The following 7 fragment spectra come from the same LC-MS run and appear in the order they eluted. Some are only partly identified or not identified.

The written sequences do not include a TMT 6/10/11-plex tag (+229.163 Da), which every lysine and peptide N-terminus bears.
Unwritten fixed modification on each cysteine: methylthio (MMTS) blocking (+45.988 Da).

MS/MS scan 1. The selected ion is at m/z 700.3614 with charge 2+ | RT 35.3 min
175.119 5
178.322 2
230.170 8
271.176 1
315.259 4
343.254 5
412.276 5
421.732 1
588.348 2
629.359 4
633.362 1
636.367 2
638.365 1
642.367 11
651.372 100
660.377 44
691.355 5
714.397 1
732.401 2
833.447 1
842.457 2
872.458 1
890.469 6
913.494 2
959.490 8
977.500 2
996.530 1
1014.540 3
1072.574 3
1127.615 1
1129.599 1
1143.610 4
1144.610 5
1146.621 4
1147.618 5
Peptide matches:
- LS(ph)GTGSAGATIR (prob. 99%)
Observed mass: 1398.708 Da | Stretches of unproven order: G5-S6, A7-I11
Peak annotations: y1 = 175.119, y6 = 588.348, y8 = 732.401, y9 = 833.447, y10 = 890.469, b1 = 343.254, y2-NH3 = 271.176, y10-H2O = 872.458, y11-H3PO4 = 959.490, b2-H3PO4 = 412.276, b6-H3PO4 = 714.397, b8-H3PO4 = 842.457, b9-H3PO4 = 913.494, b10-H3PO4 = 1014.540, a1 = 315.259, p-H3PO4^2+ = 651.372, p-H2O^2+ = 691.355, cleaved tag = 230.170

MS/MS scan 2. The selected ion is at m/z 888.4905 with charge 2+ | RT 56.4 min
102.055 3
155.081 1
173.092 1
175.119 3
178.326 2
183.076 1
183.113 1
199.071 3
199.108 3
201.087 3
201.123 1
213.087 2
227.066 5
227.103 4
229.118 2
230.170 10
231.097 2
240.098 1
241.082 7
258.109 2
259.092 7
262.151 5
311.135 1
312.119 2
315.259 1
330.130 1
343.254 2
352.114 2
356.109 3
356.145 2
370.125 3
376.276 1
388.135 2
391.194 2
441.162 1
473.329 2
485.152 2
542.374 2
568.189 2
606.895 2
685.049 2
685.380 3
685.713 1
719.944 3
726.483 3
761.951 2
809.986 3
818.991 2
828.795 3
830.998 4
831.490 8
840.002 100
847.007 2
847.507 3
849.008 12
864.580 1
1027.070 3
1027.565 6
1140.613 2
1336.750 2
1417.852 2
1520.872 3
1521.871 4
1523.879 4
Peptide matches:
- LY(ph)KLSLEESR (prob. 80%)
- LYKLS(ph)LEESR (prob. 10%)
The doubt is over which residue is modified.
Observed mass: 1774.966 Da
Peak annotations for the leading candidate: y1 = 175.119, y2 = 262.151, y3 = 391.194, b1 = 343.254, a1 = 315.259, imm E = 102.055, cleaved tag = 230.170

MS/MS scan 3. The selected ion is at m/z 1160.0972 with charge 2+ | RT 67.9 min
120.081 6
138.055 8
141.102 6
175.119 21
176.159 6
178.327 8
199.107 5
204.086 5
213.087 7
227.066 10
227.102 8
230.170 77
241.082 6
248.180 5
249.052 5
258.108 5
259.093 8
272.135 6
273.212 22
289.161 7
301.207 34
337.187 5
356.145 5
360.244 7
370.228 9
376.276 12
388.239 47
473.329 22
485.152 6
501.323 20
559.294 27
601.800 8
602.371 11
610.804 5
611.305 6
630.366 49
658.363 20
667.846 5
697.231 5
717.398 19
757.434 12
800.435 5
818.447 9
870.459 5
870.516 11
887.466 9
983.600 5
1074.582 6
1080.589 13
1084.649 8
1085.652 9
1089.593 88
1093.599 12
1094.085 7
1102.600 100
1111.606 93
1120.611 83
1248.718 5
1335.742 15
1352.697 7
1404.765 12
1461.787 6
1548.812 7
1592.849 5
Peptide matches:
- ASIESTS(ph)SYTLLVVGNVNR (prob. 60%)
- ASIESTSS(ph)YTLLVVGNVNR (prob. 30%)
- ASIESTSSY(ph)TLLVVGNVNR (prob. 5%)
The doubt is over which residue is modified.
Observed mass: 2318.180 Da
Peak annotations for the leading candidate: y1 = 175.119, y2 = 289.161, y5 = 559.294, y6 = 658.363, y7 = 757.434, y8 = 870.516, y9 = 983.600, y10 = 1084.649, b1 = 301.207, b2 = 388.239, b3 = 501.323, b4 = 630.366, b5 = 717.398, b6 = 818.447, y2-NH3 = 272.135, b2-H2O = 370.228, b6-H2O = 800.435, b7-H3PO4 = 887.466, a1 = 273.212, a2 = 360.244, a3 = 473.329, a4 = 602.371, cleaved tag = 230.170, y10 isotope = 1085.652

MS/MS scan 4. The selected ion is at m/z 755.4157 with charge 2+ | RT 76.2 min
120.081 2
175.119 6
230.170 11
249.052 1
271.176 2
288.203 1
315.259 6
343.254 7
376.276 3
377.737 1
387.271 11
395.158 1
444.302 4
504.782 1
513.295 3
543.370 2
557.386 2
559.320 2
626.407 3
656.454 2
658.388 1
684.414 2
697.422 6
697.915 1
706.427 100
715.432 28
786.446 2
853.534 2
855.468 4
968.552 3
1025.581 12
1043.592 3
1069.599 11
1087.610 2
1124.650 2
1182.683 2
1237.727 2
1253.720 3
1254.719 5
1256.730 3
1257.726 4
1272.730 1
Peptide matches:
- ITLS(ph)QVGDVLR (prob. 99%)
Observed mass: 1508.817 Da | Stretches of unproven order: G7-D8
Peak annotations: y1 = 175.119, y2 = 288.203, y3 = 387.271, y5 = 559.320, y6 = 658.388, y7 = 786.446, b1 = 343.254, b2 = 444.302, b3 = 557.386, y2-NH3 = 271.176, y8-H3PO4 = 855.468, y9-H3PO4 = 968.552, y10-H3PO4 = 1069.599, b4-H3PO4 = 626.407, b6-H3PO4 = 853.534, b8-H3PO4 = 1025.581, b9-H3PO4 = 1124.650, b10-H3PO4 = 1237.727, a1 = 315.259, p-H3PO4^2+ = 706.427, cleaved tag = 230.170

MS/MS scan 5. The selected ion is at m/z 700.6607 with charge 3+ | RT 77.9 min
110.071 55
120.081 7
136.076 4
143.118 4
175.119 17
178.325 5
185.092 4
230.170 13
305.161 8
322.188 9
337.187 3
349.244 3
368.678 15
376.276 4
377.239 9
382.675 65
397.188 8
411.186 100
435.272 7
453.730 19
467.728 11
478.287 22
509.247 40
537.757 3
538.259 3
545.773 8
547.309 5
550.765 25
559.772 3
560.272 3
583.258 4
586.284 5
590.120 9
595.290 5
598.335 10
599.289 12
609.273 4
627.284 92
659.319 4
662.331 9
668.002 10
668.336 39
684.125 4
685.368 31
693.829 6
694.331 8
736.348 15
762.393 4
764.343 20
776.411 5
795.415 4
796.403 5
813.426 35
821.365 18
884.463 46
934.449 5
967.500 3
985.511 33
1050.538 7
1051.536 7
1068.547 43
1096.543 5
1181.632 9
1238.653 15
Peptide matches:
- FTCHGLT(ph)TAQSYIFR (prob. 98%)
Observed mass: 2098.960 Da | Stretches of unproven order: none
Peak annotations: y1 = 175.119, y2 = 322.188, y3 = 435.272, y4 = 598.335, y5 = 685.368, y6 = 813.426, y7 = 884.463, y8 = 985.511, b1 = 377.239, b2 = 478.287, b3 = 627.284, b4 = 764.343, b4^2+ = 382.675, b5 = 821.365, b5^2+ = 411.186, b6 = 934.449, b6^2+ = 467.728, y2-NH3 = 305.161, y5-NH3 = 668.336, y6-H2O = 795.415, y6-NH3 = 796.403, y8-H2O = 967.500, y9-H3PO4 = 1068.547, y10-H3PO4 = 1181.632, y11-H3PO4 = 1238.653, b3-H2O = 609.273, b7-H3PO4^2+ = 509.247, b8-H3PO4^2+ = 559.772, b9-H3PO4^2+ = 595.290, b10-H3PO4^2+ = 659.319, a1 = 349.244, a3 = 599.289, a4 = 736.348, p-H3PO4^3+ = 668.002, imm H = 110.071, imm F = 120.081, imm Y = 136.076, cleaved tag = 230.170, b8-H3PO4^2+ isotope = 560.272

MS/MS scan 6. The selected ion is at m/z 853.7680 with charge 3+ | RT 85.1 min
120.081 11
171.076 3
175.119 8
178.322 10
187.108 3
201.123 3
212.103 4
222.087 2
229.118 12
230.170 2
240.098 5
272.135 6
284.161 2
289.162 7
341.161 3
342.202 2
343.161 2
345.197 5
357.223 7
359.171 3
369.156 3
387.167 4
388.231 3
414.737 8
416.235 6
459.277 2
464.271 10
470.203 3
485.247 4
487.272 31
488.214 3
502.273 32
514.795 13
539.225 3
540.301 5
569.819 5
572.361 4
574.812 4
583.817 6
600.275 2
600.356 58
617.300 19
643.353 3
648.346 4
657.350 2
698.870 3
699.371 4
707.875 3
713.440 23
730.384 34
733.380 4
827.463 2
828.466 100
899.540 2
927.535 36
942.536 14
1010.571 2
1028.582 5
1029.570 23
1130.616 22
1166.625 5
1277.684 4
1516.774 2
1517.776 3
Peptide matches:
- DAAIIDVTSS(ph)FTSLVLDNVNR (prob. 65%)
- DAAIIDVTS(ph)SFTSLVLDNVNR (prob. 30%)
The doubt is over which residue is modified.
Observed mass: 2558.282 Da
Peak annotations for the leading candidate: y1 = 175.119, y2 = 289.162, y3 = 388.231, y4 = 502.273, y5 = 617.300, y6 = 730.384, y8 = 942.536, y9 = 1029.570, y10 = 1130.616, y11 = 1277.684, b1 = 345.197, b2 = 416.235, b3 = 487.272, b4 = 600.356, b5 = 713.440, b6 = 828.466, b7 = 927.535, b8 = 1028.582, y2-NH3 = 272.135, y4-NH3 = 485.247, y5-NH3 = 600.275, b8-H2O = 1010.571, a3 = 459.277, a4 = 572.361, a7 = 899.540, VT internal = 201.123, ID internal = 229.118, IID internal = 342.202, LDN internal = 343.161, imm F = 120.081, cleaved tag = 230.170

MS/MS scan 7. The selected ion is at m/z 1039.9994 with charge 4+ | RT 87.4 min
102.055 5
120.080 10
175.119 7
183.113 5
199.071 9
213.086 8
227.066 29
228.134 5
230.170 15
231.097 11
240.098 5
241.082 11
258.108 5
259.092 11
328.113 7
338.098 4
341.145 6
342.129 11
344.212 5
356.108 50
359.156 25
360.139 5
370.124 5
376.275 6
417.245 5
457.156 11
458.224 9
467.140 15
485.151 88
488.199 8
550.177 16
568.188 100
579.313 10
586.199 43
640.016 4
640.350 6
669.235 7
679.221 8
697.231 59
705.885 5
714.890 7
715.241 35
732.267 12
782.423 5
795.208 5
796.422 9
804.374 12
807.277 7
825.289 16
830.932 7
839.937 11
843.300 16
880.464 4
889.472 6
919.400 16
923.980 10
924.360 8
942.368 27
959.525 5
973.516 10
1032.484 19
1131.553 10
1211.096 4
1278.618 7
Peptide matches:
- NPDKEDLGTYS(ph)VSVSDTDGVSSSFVLDEEELER (prob. 25%)
- NPDKEDLGTYSVS(ph)VSDTDGVSSSFVLDEEELER (prob. 25%)
- NPDKEDIGTYSVS(ph)VSDTDGVSSSFVLDEEELER (prob. 25%)
- NPDKEDLGT(ph)YSVSVSDTDGVSSSFVLDEEELER (prob. 5%)
Observed mass: 4155.968 Da
Peak annotations for the leading candidate: y1 = 175.119, y3 = 417.245, y6 = 804.374, y7 = 919.400, y8 = 1032.484, y9 = 1131.553, y10 = 1278.618, b1 = 344.212, b6^2+ = 579.313, b9^2+ = 714.890, b10^2+ = 796.422, b9-H2O^2+ = 705.885, b11-H3PO4^2+ = 830.932, b12-H3PO4^2+ = 880.464, b13-H3PO4^2+ = 923.980, b14-H3PO4^2+ = 973.516, b19-H3PO4^2+ = 1211.096, imm E = 102.055, imm F = 120.080, cleaved tag = 230.170

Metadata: Source species: Mus musculus. Sample conditions: strain: C57BL/6J; material: quadriceps muscle; extract: TiO2 phosphopeptide enrichment (acetyl-lysine flow-through); sex: male; mixed groups: young, aged, aged + Corylin, pooled reference. Peptides were generated by digestion with trypsin. Instrument = Orbitrap Fusion Lumos.